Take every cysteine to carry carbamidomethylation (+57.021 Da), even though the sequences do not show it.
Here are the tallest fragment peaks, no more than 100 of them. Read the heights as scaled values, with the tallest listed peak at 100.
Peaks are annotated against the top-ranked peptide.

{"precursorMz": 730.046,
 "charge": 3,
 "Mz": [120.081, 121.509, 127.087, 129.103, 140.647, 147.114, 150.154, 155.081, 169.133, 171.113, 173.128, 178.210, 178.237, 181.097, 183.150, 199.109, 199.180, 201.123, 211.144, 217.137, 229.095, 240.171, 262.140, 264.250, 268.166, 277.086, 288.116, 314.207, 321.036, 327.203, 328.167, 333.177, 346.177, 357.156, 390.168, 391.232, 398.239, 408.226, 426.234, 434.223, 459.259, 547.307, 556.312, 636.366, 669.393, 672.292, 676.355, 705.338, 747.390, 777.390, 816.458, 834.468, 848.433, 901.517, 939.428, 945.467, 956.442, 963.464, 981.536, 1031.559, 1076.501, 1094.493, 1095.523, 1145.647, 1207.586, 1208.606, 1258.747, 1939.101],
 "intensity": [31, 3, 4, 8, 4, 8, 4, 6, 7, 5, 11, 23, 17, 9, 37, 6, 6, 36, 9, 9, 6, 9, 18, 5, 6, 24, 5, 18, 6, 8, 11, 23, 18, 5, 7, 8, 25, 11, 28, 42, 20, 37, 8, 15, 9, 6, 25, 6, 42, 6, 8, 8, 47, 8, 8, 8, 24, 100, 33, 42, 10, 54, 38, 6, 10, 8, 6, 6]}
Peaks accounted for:
147.114  y1
262.140  y2
333.177  y3
434.223  y4
547.307  y5
676.355  y6
747.390  y7
848.433  y8
963.464  y9
1094.493  y10
1207.586  y11
426.234  b5
636.366  b7
834.468  b9
981.536  b10
129.103  y1-H2O
1076.501  y10-H2O
408.226  b5-H2O
816.458  b9-H2O
398.239  a5
127.087  internal GP-CO
155.081  internal GP
171.113  internal PT-CO
181.097  internal PT-H2O
183.150  internal PI-CO
199.109  internal PT
211.144  internal PI
268.166  internal GPI
288.116  internal DTA
328.167  internal PTF-H2O
346.177  internal PTF
459.259  internal LPTF
556.312  internal PLPTF
669.393  internal PLPTFL
120.081  imm(F)
Suggested sequence: ASGPIPLPTFLMDTAEITADK
Posterior probability: 0.99
Mods: none
Elemental formula: C98H158N22O32S
Monoisotopic mass: 2187.1133 Da
Explained intensity: 65%
Cleavages seen: 14 of 20

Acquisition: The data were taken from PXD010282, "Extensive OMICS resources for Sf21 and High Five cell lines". Organisms in this study: Spodoptera frugiperda and Trichoplusia ni. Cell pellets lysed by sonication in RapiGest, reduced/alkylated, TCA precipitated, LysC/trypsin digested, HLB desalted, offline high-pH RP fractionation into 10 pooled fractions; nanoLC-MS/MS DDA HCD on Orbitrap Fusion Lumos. Sample conditions: strain: High Five; material: cells; extract: tryptic peptides, high pH reversed-phase prefractionated; method: MaxQuant Andromeda peak list, HCD FTMS. The proteins had been digested by trypsin. Processing: isotope clusters collapsed and converted to charge 1; other peaks left as measured.